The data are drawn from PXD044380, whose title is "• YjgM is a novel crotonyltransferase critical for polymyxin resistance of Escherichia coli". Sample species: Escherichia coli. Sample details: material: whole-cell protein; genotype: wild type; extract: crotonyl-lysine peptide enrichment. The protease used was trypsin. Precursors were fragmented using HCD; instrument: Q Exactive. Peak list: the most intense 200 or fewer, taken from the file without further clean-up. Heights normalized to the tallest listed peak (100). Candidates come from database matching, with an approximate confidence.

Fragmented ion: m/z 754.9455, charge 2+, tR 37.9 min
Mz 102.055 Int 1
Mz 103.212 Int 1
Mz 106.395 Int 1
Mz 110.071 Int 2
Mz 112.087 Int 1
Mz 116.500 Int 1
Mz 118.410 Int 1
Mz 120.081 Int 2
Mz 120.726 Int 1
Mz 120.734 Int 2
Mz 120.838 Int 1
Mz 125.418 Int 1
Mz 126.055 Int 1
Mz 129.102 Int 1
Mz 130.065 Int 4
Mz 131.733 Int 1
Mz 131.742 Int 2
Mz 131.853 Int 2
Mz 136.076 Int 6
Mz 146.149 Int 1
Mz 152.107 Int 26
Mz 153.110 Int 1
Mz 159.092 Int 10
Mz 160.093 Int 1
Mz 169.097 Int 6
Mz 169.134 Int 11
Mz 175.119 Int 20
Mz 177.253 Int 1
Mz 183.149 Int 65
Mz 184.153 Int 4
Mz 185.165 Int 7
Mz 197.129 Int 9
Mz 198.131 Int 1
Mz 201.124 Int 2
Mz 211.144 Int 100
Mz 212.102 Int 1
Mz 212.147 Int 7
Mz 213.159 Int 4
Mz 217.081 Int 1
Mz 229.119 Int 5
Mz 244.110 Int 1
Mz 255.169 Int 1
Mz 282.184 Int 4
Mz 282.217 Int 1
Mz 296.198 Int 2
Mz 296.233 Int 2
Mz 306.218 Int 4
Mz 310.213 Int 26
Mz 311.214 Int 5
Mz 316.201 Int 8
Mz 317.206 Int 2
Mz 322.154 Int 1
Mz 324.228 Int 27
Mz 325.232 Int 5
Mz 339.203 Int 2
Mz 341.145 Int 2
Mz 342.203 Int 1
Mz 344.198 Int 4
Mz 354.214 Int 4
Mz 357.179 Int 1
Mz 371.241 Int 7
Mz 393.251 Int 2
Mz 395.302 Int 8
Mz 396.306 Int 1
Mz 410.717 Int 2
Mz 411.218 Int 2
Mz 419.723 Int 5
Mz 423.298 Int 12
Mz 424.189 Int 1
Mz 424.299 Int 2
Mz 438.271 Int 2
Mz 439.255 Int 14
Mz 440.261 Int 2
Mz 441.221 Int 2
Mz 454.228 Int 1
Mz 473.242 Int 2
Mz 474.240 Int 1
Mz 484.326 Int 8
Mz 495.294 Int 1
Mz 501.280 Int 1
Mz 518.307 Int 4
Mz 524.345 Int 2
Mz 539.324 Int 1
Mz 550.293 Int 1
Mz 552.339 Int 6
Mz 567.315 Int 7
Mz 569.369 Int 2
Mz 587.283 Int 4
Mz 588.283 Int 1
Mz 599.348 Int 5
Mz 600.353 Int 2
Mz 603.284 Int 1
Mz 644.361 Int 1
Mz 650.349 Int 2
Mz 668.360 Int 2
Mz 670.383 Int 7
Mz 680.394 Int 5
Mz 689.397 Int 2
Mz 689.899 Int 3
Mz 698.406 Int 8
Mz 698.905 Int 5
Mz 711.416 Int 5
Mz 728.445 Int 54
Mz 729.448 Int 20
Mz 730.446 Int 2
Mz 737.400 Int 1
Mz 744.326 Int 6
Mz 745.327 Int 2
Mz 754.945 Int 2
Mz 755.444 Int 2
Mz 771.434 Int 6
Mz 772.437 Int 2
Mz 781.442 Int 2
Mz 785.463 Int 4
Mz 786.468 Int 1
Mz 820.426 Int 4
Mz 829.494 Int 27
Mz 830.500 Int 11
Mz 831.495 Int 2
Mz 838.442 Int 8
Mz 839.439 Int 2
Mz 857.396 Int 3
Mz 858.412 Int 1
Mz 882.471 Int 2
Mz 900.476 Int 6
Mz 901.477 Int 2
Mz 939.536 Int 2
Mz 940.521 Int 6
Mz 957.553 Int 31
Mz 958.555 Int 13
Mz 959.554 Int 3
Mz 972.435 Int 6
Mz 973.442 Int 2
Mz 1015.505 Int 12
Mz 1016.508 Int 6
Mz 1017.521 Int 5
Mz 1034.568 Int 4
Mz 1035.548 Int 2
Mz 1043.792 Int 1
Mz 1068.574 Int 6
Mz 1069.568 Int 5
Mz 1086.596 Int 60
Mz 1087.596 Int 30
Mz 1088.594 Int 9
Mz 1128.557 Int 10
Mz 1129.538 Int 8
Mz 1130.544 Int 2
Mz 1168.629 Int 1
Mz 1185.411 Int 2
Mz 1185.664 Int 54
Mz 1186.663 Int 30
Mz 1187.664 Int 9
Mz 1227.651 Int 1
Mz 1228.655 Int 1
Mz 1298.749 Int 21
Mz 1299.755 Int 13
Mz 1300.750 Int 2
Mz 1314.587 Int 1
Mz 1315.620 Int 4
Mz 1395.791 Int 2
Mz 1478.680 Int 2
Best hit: LPIVEQTPLFK(cr)R (confidence 99%)
Chemical formula: C72H117N17O18
Monoisotopic mass: 1507.8763 Da
Precursor error: +0.1 ppm
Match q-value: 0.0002
Order not shown by the fragments: P8-L9
Interpreted peaks: immonium E (102.055), immonium R-17 (112.087), immonium F (120.081), y1 (175.119), a2 (183.149), a2+i (184.153), internal IV-28 (185.165), internal VE-28 (201.124), b2 (211.144), b2+i (212.147), internal IV (213.159), internal VE (229.119), a3 (296.233), b3-18 (306.218), internal PIV (310.213), internal PIV+i (311.214), internal FK(cr)-28 (316.201), internal FK(cr)-28+i (317.206), b3 (324.228), b3+i (325.232), internal IVE (342.203), internal FK(cr) (344.198), y2-17 (354.214), internal VEQ (357.179), y2 (371.241), a4 (395.302), a4+i (396.306), b4 (423.298), b4+i (424.299), internal PIVE (439.255), internal PIVE+i (440.261), y3-17 (501.280), y3 (518.307), a5 (524.345), b5 (552.339), internal PIVEQ (567.315), internal PIVEQT (668.360), b6 (680.394), y11-18(2+) (689.397), y11-18(2+)+i (689.899), y11(2+) (698.406), y11(2+)+i (698.905), y5-17 (711.416), y5 (728.445), y5+i (729.448), y5+2i (730.446), precursor(2+) (754.945), precursor(2+)+i (755.444), b7 (781.442), y6 (829.494), y6+i (830.500), y7-18 (939.536), y7-17 (940.521), y7 (957.553), y7+i (958.555), y7+2i (959.554), y8 (1086.596), y8+i (1087.596), y8+2i (1088.594), y9-17 (1168.629), y9 (1185.664), y9+i (1186.663), y9+2i (1187.664), y10 (1298.749), y10+i (1299.755), y10+2i (1300.750), y11 (1395.791)